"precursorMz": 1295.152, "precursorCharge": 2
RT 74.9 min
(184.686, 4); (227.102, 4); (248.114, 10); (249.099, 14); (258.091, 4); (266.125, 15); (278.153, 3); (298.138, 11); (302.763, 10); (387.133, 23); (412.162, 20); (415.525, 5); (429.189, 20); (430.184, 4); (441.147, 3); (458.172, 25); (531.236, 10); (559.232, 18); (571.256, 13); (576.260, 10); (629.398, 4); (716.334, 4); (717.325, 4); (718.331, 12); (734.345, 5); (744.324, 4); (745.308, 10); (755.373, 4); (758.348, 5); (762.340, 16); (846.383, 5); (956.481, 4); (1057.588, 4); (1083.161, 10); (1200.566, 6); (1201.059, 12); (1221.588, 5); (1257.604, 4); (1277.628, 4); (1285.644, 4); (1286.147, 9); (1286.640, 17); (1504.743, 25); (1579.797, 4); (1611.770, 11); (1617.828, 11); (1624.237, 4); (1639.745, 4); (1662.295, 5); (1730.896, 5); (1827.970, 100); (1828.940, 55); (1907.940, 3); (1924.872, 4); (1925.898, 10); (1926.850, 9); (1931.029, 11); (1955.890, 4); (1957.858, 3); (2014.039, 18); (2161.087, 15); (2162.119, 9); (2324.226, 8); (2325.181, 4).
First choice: QHYFWPLIC(+57.02)SAESNQVLEIVR
Confidence in the match: probable, 90%
Elemental formula: C118H177N31O33S
Intensity explained: 50%
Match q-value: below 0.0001
Source protein: Leucine-rich PPR motif-containing protein, mitochondrial (bsf, Q9VJ86)
Position in protein: 419-439
Species: Drosophila melanogaster
Fragment ions: 629.398 (y5), 1057.588 (y9), 1504.743 (y13), 1617.828 (y14), 1730.896 (y15), 1827.970 (y16), 2014.039 (y17), 2161.087 (y18), 266.125 (b2), 429.189 (b3), 576.260 (b4), 762.340 (b5), 248.114 (b2-18), 249.099 (b2-17), 412.162 (b3-17), 559.232 (b4-17), 744.324 (b5-18), 745.308 (b5-17), 758.348 (b12-17^2), 734.345 (a5), 1286.147 (precursor-18^2), 1286.640 (precursor-17^2)

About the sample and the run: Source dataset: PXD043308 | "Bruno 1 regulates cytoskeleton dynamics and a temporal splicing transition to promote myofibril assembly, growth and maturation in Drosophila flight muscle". Taxonomy: Drosophila melanogaster. Enzymatic digestion was performed using trypsin. Instrument: Q Exactive HF; fragmentation: HCD.